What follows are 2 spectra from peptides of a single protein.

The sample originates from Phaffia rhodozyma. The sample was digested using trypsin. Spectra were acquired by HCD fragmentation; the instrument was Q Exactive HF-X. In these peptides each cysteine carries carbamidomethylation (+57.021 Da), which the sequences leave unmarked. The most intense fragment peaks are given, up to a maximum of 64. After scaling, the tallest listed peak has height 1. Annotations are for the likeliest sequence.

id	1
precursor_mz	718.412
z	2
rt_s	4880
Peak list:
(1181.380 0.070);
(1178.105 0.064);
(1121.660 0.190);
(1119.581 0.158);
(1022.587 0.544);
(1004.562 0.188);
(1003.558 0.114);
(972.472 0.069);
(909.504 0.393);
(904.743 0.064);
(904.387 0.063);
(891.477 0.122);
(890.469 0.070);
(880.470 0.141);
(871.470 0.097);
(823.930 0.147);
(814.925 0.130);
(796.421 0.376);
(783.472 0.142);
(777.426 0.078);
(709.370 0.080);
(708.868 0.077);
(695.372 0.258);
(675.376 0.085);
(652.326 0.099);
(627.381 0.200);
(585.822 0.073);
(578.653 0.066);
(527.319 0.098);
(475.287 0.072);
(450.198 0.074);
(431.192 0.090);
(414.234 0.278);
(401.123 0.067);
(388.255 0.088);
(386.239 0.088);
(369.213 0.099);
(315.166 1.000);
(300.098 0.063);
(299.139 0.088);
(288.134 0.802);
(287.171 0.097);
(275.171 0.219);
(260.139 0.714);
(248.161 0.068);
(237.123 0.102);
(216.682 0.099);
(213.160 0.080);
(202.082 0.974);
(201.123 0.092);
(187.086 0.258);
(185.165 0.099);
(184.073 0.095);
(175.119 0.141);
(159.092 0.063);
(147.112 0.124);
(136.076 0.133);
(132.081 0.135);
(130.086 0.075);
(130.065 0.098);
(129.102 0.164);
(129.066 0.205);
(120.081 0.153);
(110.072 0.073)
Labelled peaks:
| m/z | ion |
|---|---|
| 147.112 | y1 +K |
| 248.161 | y2 +T |
| 475.287 | y4 +QV |
| 695.372 | y6 +GY |
| 796.421 | y7 +T |
| 909.504 | y8 +L |
| 1022.587 | y9 +I |
| 1121.660 | y10 +V |
| 202.082 | b2 +SN |
| 315.166 | b3 +L |
| 414.234 | b4 +V |
| 527.319 | b5 +I |
| 129.102 | y1-H2O |
| 130.086 | y1-NH3 |
| 184.073 | b2-H2O |
| 287.171 | a3 |
| 386.239 | a4 |
| 185.165 | int. LV-CO |
| 201.123 | int. VT |
| 213.160 | int. LV |
| 450.198 | int. TGYQ |
| 136.076 | Imm-Y |
Shortlist:
#1 SNLVILTGYQVTK (prob. 99%)

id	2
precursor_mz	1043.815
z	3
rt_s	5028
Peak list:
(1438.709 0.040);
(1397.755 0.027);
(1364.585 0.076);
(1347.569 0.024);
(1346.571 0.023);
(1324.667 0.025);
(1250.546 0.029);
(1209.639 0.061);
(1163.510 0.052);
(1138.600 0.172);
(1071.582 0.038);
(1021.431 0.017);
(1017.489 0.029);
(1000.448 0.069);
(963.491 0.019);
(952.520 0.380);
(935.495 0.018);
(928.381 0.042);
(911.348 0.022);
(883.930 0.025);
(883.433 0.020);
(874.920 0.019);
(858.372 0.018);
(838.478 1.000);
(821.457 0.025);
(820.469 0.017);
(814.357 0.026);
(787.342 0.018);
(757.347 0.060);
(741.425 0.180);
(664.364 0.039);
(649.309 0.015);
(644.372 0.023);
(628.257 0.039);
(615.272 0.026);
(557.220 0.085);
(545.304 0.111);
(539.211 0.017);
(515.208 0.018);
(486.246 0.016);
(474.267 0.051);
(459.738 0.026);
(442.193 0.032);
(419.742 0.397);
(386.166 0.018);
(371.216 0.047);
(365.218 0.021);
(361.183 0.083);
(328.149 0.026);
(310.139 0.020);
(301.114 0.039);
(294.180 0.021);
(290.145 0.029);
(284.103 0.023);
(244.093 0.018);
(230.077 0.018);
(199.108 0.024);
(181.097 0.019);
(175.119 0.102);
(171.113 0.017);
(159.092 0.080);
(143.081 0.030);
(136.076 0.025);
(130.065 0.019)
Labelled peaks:
| m/z | ion |
|---|---|
| 175.119 | y1 +R |
| 290.145 | y2 +D |
| 361.183 | y3 +A |
| 181.097 | y3^2 |
| 474.267 | y4 +L |
| 545.304 | y5 +A |
| 644.372 | y6 +V |
| 741.425 | y7 +P |
| 371.216 | y7^2 |
| 838.478 | y8 +P |
| 419.742 | y8^2 |
| 952.520 | y9 +N |
| 1138.600 | y10 +W |
| 1209.639 | y11 +A |
| 1324.667 | y12 +D |
| 1438.709 | y13 +N |
| 883.433 | y16^2 +PTE |
| 143.081 | b2 +AA |
| 386.166 | b5 +AGD |
| 515.208 | b6 +E |
| 757.347 | b7 +K[+114.0429] |
| 1000.448 | b9 +GW |
| 1163.510 | b10 +Y |
| 1250.546 | b11 +S |
| 1364.585 | b12 +N |
| 820.469 | y8-H2O |
| 821.457 | y8-NH3 |
| 935.495 | y9-NH3 |
| 874.920 | y16-NH3^2 |
| 1346.571 | b12-H2O |
| 1347.569 | b12-NH3 |
| 171.113 | int. VA |
| 199.108 | int. PT |
| 230.077 | int. ND |
| 244.093 | int. EN |
| 294.180 | int. PPV |
| 301.114 | int. NDA |
| 310.139 | int. PTE-H2O |
| 328.149 | int. PTE |
| 365.218 | int. PPVA |
| 442.193 | int. NPTE |
| 486.246 | int. K[+114.0429]GW |
| 557.220 | int. PTEND |
| 628.257 | int. PTENDA |
| 649.309 | int. K[+114.0429]GWY |
| 136.076 | Imm-Y |
| 159.092 | Imm-W |
| 883.930 | y16^2 iso1 |
Shortlist:
#1 AAAGDEK[+114.0429]GWYSNPTENDAWNPPVALADR (prob. 99%)

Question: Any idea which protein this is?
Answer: Glucose dehydrogenase/choline dehydrogenase/mandelonitrile lyase (GMC oxidoreductase family) (A0A0F7SQV9).

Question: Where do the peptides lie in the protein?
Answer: SNLVILTGYQVTK (286-298), AAAGDEKGWYSNPTENDAWNPPVALADR (742-769).

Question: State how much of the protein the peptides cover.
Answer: 41 of 854 residues; coverage 5%.